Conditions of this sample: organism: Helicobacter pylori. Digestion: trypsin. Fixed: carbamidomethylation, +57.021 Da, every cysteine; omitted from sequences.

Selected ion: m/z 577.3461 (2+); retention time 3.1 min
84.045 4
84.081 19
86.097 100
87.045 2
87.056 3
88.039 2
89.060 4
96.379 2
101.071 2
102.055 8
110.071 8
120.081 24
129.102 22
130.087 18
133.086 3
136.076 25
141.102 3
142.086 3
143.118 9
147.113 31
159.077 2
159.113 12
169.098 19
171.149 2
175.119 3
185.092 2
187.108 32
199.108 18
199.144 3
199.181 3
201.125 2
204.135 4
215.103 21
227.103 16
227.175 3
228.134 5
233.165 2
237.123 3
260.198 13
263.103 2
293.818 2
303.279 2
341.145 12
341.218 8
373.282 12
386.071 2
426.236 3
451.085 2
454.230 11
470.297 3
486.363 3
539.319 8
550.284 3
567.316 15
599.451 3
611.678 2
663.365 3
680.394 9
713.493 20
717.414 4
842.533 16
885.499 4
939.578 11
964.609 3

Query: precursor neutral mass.
From (m/z − 1.00728) × 2 we get 1152.678 Da.

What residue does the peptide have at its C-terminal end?
K = lysine.

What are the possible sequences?
VDPENLLILK - secure

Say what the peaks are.
y1 at 147.113 | y2 at 260.198 | y3 at 373.282 | y4 at 486.363 | y5 at 599.451 | y6 at 713.493 | y7 at 842.533 | y8 at 939.578 | y8(2+) at 470.297 | b2 at 215.103 | y1-H2O at 129.102 | y1-NH3 at 130.087 | a2 at 187.108 | PE-CO internal at 199.108 | LL-CO internal at 199.181 | PE internal at 227.103 | LL internal at 227.175 | NL internal at 228.134 | PEN internal at 341.145 | NLL internal at 341.218 | PENL internal at 454.230 | PENLL internal at 567.316 | PENLLI internal at 680.394 | immonium E-H2O at 84.045 | immonium K-NH3 at 84.081 | immonium L/I at 86.097 | immonium N at 87.056 | immonium D at 88.039 | immonium E at 102.055

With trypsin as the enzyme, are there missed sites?
No missed cleavages.